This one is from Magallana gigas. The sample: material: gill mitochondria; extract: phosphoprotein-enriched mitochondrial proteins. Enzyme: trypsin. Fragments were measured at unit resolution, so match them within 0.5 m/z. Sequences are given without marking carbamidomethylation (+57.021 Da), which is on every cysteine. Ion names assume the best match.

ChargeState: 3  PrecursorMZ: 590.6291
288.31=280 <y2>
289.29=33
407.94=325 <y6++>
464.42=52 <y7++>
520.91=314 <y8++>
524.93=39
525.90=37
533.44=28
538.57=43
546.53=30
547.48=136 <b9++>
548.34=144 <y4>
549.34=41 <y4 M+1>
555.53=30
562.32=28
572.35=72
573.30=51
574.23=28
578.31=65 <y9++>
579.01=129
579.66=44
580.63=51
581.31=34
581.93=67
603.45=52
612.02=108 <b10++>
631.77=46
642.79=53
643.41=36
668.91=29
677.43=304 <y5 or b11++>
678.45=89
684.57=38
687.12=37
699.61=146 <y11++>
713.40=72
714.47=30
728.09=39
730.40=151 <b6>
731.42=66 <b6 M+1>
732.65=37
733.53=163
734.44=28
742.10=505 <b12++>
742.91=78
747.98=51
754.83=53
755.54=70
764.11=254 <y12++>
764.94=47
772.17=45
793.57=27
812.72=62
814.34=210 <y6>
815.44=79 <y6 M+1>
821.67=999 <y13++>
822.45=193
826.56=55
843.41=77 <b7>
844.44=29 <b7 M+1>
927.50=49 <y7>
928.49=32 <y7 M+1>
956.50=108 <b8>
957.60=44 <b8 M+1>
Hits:
- KDELEDILHEMEIR (prob. 99%)
Elemental formula: C75H124N20O27S
Theoretical neutral mass: 1768.8665 Da
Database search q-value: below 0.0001
Measured neutral mass: 1768.865 Da
Residues whose order the peaks leave open: L4-E5, M11-E12, I13-R14